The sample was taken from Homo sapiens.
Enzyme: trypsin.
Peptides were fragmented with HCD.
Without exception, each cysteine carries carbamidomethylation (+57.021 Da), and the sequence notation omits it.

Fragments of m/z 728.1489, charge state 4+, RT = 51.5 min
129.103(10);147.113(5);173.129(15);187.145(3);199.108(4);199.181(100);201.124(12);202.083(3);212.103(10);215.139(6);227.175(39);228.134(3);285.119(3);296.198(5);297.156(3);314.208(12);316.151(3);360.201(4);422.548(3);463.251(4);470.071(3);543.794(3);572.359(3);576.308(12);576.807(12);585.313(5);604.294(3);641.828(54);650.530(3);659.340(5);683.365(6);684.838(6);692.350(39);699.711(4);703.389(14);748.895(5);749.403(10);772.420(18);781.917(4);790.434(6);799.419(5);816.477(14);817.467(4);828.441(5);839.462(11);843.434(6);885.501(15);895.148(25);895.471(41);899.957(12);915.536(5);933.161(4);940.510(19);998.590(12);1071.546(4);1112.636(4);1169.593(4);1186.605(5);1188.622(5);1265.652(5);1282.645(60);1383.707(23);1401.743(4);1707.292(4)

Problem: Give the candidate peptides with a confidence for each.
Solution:
  IISLDGSKAIINSTITPNMTFTKTSQK, 99%

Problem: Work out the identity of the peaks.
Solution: a2 (199.181), y11 (1282.645), y11++ (641.828), b2 (227.175), y12++ (692.350), y25+++ (895.148), y12 (1383.707), y8 (940.510), b9 (885.501), internal IS-CO (173.129), b3 (314.208), y16++ (899.957), b10 (998.590), internal IS (201.124), y7 (839.462), internal PN (212.103), y1-H2O (129.103), internal TI (215.139), y23+++ (828.441), y13++ (748.895), y14++ (799.419), y1 (147.113), b3-H2O (296.198), y9 (1071.546), y4 (463.251), internal TP (199.108), internal IN (228.134), internal TI-CO (187.145), internal NS (202.083), internal SLD (316.151)